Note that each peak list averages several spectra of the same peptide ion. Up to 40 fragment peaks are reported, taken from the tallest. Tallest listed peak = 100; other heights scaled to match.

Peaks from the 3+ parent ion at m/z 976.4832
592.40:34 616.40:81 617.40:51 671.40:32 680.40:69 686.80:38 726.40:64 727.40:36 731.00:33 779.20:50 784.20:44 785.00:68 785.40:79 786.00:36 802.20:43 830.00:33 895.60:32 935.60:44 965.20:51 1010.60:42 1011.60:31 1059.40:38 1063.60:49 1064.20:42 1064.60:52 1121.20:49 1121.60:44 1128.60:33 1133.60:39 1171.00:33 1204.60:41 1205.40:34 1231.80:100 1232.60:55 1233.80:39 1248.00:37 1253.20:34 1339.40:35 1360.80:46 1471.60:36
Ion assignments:
592.40	y6
680.40	y13++
779.20	y15++
785.00	b13++
802.20	b6
830.00	y16++
1010.60	b17++
1059.40	b8
1063.60	y20++
1121.20	y21++
1231.80	y12
1248.00	b22++
1253.20	y23++
Top candidate: YC(cam)VYTDPC(cam)PITVVQPLLNMAASSLSK
ID confidence: strong, 90%
Next best: none in contention
Molecular formula: C129H207N31O40S3
Intensity explained: 35%
Order taken from the database: Y1-V3, Y4-T5, P7-C8, P9-I10, P15-L17, N18-A20, A21-S22, S23-K26

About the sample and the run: Derived from Danio rerio. Method used for fragmentation: CID. The fragment scans are low resolution (about ±0.5 m/z).